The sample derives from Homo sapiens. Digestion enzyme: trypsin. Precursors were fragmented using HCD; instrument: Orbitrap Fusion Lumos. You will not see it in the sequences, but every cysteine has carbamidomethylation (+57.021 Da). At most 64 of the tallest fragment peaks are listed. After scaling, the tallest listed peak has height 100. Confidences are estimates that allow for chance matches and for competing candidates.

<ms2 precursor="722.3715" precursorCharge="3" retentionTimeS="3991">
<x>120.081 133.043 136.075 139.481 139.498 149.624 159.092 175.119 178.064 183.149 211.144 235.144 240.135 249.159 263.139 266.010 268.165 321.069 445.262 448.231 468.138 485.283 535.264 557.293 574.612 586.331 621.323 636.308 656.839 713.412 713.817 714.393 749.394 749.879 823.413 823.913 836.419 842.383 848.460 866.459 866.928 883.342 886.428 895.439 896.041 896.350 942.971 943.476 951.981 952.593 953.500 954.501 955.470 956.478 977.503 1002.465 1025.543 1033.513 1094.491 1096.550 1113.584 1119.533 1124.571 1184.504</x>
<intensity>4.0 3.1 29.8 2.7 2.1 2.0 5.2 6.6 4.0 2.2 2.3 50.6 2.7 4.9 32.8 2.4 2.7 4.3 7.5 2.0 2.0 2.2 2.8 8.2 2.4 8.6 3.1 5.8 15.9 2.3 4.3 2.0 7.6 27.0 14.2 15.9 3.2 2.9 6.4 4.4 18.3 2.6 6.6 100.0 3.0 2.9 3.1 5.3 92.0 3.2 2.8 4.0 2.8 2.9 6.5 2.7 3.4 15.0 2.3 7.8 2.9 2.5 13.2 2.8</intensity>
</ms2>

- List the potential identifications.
  - VYIGSFWAQPLQNTDNRR (0.99)

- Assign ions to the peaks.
  120.081 -> Imm-F, 136.075 -> Imm-Y, 159.092 -> Imm-W, 175.119 -> y1, 183.149 -> int(PL-CO), 211.144 -> int(PL), 235.144 -> a2, 263.139 -> b2, 445.262 -> y3, 557.293 -> y9²⁺, 621.323 -> y10²⁺, 656.839 -> y11²⁺, 749.879 -> y12²⁺, 823.413 -> y13²⁺, 823.913 -> y13²⁺ M+1, 866.928 -> y14²⁺, 895.439 -> y15²⁺, 942.971 -> y16-H2O²⁺, 943.476 -> y16-NH3²⁺, 951.981 -> y16²⁺, 1033.513 -> y17²⁺, 1096.550 -> y9-NH3, 1113.584 -> y9

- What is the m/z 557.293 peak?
  The peak at m/z 557.293 is assigned to y9²⁺, which represents the last 9 residues (PLQNTDNRR), charge 2+.

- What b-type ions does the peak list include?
  b2.

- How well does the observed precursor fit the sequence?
  theoretical_mz=722.3677; error=+5.2 ppm.

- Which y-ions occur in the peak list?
  y1, y3, y9, y10, y11, y12, y13, y14, y15, y16 and y17.